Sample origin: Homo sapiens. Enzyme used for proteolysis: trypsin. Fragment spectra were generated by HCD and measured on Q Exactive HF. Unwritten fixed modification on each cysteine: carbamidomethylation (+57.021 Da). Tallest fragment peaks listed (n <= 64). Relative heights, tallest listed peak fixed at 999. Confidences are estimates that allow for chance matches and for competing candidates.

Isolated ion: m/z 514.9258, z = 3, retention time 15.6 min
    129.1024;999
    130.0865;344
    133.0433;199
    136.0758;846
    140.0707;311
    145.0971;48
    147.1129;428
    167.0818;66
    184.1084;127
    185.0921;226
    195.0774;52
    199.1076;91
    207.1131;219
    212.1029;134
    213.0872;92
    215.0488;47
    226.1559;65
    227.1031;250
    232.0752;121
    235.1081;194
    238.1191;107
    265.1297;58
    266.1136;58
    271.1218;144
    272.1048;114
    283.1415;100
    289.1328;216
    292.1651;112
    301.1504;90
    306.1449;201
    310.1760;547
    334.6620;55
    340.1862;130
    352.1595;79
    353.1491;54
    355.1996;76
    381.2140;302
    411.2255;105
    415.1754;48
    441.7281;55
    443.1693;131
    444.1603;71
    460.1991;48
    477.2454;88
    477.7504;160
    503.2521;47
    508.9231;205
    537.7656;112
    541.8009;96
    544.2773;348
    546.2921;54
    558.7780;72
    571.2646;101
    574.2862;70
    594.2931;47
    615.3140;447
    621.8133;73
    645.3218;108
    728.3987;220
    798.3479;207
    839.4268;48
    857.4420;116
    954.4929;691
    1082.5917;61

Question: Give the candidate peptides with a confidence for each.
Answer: QTACKPEIAYAYK - 99%

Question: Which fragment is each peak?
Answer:
* 129.10 = y1-H2O
* 130.09 = y1-NH3
* 133.04 = immonium C(cam)
* 136.08 = immonium Y
* 147.11 = y1
* 199.11 = int. PE-CO
* 207.11 = int. AY-CO
* 212.10 = b2-H2O
* 213.09 = b2-NH3
* 226.16 = int. KP
* 227.10 = int. PE
* 232.08 = int. AC
* 235.11 = int. AY
* 283.14 = b3-H2O
* 289.13 = int. CK
* 292.17 = y2-H2O
* 301.15 = b3
* 306.14 = int. AYA
* 310.18 = y2
* 334.66 = b6-H2O(2+)
* 340.19 = int. PEI
* 355.20 = int. KPE
* 381.21 = y3
* 411.23 = int. PEIA
* 443.17 = b4-H2O
* 477.75 = y8(2+)
* 508.92 = precursor-H2O(3+)
* 541.80 = y9(2+)
* 544.28 = y4
* 571.26 = b5-H2O
* 574.29 = int. PEIAY
* 615.31 = y5
* 621.81 = y10(2+)
* 645.32 = int. PEIAYA
* 728.40 = y6
* 798.35 = b7-NH3
* 839.43 = y7-H2O
* 857.44 = y7
* 954.49 = y8
* 1082.59 = y9

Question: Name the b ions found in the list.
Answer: b3.